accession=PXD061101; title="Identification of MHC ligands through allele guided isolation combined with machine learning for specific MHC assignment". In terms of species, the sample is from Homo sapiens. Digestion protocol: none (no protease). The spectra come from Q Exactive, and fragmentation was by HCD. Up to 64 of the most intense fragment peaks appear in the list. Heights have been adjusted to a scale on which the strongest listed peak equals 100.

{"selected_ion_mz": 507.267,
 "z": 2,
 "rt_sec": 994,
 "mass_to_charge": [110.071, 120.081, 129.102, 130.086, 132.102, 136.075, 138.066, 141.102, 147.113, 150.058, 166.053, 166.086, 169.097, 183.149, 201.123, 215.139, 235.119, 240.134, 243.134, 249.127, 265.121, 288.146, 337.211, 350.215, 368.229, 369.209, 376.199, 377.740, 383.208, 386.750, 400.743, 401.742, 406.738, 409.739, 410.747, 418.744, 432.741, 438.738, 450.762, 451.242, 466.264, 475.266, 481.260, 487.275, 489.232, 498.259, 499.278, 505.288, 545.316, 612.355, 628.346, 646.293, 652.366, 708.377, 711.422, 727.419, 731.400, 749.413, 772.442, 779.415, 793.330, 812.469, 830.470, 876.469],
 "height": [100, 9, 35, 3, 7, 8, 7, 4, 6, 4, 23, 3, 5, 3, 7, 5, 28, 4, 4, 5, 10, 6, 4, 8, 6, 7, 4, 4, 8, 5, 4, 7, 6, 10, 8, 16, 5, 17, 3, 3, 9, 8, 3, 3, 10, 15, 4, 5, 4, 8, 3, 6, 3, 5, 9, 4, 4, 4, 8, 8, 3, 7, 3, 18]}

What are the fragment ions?
166.05 (y1); 265.12 (y2); 708.38 (y6); 779.42 (y7); 876.47 (y8); 438.74 (y8²⁺); 235.12 (b2); 505.29 (b5); 749.41 (b7); 201.12 (y2-CH4SO); 812.47 (y8-CH4SO); 406.74 (y8-CH4SO²⁺); 288.15 (b3-H2O); 487.28 (b5-H2O); 731.40 (b7-H2O); 830.47 (b8-H2O); 475.27 (precursor-CH4SO²⁺); 498.26 (precursor-H2O²⁺); 141.10 (internal PA-CO); 169.10 (internal PA); 240.13 (internal PAA); 368.23 (internal PAAK); 612.36 (internal PAAKMI); 110.07 (Imm-H)

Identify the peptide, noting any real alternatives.
HPAAKMIVM(+15.99) - fairly high, 90%; HPAAKM(+15.99)IVM - very low, 5%

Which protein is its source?
T-complex protein 1 subunit theta (CCT8, P50990), residues 80 to 88.